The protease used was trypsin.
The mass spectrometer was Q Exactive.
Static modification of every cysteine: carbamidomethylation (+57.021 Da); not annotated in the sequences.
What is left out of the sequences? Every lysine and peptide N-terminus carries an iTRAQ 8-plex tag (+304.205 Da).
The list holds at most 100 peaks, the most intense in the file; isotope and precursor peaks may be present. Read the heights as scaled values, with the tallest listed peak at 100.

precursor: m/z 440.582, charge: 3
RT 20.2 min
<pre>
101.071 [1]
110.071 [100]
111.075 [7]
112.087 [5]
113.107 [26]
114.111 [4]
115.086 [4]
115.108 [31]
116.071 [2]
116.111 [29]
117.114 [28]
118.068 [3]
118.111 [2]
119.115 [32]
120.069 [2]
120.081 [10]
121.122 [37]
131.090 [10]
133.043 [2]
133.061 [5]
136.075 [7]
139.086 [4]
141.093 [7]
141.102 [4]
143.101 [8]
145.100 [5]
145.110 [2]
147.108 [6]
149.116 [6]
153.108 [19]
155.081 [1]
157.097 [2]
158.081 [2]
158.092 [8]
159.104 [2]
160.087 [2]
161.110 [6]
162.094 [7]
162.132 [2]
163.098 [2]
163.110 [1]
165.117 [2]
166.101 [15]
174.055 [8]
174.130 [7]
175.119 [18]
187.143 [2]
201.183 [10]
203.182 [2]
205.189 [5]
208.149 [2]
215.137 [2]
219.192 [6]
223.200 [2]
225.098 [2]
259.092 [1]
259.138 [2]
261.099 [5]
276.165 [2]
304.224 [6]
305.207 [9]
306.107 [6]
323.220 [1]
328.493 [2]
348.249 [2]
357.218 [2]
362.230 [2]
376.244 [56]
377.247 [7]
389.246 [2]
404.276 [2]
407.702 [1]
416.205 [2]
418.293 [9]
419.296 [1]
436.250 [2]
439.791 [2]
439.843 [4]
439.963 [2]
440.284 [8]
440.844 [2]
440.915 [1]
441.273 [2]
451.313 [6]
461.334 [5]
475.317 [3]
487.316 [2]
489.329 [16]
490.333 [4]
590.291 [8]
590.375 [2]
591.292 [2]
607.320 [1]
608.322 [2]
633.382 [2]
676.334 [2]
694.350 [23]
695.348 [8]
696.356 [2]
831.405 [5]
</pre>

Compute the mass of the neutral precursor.
From (m/z − 1.00728) × 3 we get 1318.724 Da.

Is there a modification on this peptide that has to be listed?
Yes, this peptide carries dioxidation on W5.

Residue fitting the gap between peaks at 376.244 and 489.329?
For a gap of 113.085, the match is leucine or isoleucine (L/I), with residue mass 113.084.

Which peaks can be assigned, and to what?
110.071 = imm(H); 111.075 = imm(H)+i; 112.087 = imm(R-NH3); 113.107 = tag reporter; 114.111 = tag reporter; 115.108 = tag reporter; 116.111 = tag reporter; 117.114 = tag reporter; 118.111 = tag reporter; 119.115 = tag reporter; 121.122 = tag reporter; 158.092 = y1-NH3; 175.119 = y1; 187.143 = internal LT-CO; 215.137 = internal LT; 225.098 = internal HS; 259.138 = y2-NH3; 276.165 = y2; 306.107 = internal SW(+31.99); 348.249 = a1; 357.218 = b4^2; 376.244 = b1; 377.247 = b1+i; 389.246 = y3; 407.702 = y6-NH3^2; 416.205 = y6^2; 461.334 = a2; 489.329 = b2; 490.333 = b2+i; 590.291 = y4-NH3; 591.292 = y4-NH3+i; 607.320 = y4; 676.334 = y5-H2O; 694.350 = y5; 695.348 = y5+i; 696.356 = y5+2i; 831.405 = y6

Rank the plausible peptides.
AIHSW(+31.99)LTR
Estimated probability: 90%
Alternatives: none close

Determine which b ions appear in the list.
b1, b2 and b4.

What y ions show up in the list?
y1, y2, y3, y4, y5 and y6.